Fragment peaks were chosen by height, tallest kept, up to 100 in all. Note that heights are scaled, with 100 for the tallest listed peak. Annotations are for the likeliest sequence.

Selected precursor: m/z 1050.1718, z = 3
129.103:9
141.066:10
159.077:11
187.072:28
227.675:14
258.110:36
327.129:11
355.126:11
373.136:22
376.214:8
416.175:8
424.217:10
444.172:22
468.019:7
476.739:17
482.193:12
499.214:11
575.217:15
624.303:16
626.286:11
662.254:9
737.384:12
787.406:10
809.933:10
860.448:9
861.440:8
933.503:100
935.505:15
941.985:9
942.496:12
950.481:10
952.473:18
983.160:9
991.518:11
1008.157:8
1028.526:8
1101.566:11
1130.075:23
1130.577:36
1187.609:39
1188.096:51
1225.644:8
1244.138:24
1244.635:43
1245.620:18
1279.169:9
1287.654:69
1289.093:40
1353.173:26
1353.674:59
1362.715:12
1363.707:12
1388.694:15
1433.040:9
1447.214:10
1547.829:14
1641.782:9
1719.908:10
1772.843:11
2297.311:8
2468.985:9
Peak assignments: 424.217 [y_3+], 624.303 [y_5+], 737.384 [y_6+], 933.503 [y_8+], 1362.715 [y_12+], 1547.829 [y_14+], 809.933 [y_15++], 1719.908 [y_16+], 860.448 [y_16++], 941.985 [y_17++], 991.518 [y_18++], 1101.566 [y_20++], 1130.075 [y_21++], 1187.609 [y_22++], 1244.138 [y_23++], 1287.654 [y_24++], 1353.173 [y_25++], 1388.694 [y_26++], 187.072 [b_2+], 258.110 [b_3+], 373.136 [b_4+], 444.172 [b_5+], 575.217 [b_6+], 662.254 [b_7+], 129.103 [y_1-H2O+], 355.126 [b_4-H2O+], 159.077 [a_2+], 1130.577 [y_21++ M+1], 1244.635 [y_23++ M+1], 1353.674 [y_25++ M+1], 1363.707 [y_12+ M+1]
Best hit: GEADAMSLDGGYVYTAGKC[Carbamidomethyl]GLVPVLAENYK [99%]
Mods: carbamidomethylation on C19
Elemental formula: C138H214N34O46S2
Monoisotopic mass: 3147.4893 Da
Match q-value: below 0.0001
Protein: Lactotransferrin (LTF, P02788)
Order not fixed by the main ion series: G1-E2, G11-Y12, G17-K18, C19-V22, P23-V24, A26-E27, N28-K30

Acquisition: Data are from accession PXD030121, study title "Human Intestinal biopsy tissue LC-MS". Origin (species): Homo sapiens. Recorded for this sample: material: colon biopsy tissue; clinical group: severe ulcerative colitis; treatment: none (no infliximab history). Proteolytic enzyme: trypsin. Acquisition: HCD on Orbitrap Exploris 480.